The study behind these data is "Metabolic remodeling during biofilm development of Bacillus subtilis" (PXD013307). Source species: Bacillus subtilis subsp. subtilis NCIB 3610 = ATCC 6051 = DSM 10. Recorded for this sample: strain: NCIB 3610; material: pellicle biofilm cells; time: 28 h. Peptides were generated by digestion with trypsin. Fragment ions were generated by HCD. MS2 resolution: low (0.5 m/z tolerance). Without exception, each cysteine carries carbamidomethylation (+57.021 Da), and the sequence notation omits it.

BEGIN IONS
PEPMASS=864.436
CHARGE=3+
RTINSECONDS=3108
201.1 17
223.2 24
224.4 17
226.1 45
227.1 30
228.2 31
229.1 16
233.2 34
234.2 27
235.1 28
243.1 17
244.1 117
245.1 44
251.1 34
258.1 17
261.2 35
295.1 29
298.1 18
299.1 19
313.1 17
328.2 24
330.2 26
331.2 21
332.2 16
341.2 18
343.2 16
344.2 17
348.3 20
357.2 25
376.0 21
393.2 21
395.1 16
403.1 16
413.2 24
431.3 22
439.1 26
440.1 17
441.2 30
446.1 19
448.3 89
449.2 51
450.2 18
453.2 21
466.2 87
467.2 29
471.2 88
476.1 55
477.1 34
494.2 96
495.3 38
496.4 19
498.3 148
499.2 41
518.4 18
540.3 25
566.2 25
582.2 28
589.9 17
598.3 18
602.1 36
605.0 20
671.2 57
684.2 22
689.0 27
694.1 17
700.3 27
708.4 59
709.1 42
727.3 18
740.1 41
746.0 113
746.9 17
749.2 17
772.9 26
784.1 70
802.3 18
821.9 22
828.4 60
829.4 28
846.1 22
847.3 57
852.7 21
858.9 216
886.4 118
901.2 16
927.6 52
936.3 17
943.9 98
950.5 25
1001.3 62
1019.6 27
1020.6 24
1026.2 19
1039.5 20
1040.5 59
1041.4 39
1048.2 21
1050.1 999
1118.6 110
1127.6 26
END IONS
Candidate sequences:
1. ENLHPDDLIEGYRELLADSVHR - 99%
Mods: none
Theoretical neutral mass: 2590.2776 Da
Cleavages seen: 10 of 21
Species: Bacillus subtilis
Order not fixed by the main ion series: E1-N2, P5-D6, G11-R13, E14-L16, A17-D18, S19-R22
Identified fragments: y4 at 498.3, y15^2 at 886.4, b2 at 244.1, y19^3 at 746.0, y16^2 at 943.9, b4 at 494.2, a4 at 466.2, y12^2 at 708.4, y4 13C at 499.2, b4 13C at 495.3, y13^2 at 772.9, b3 at 357.2, y6 at 684.2, y9 at 1039.5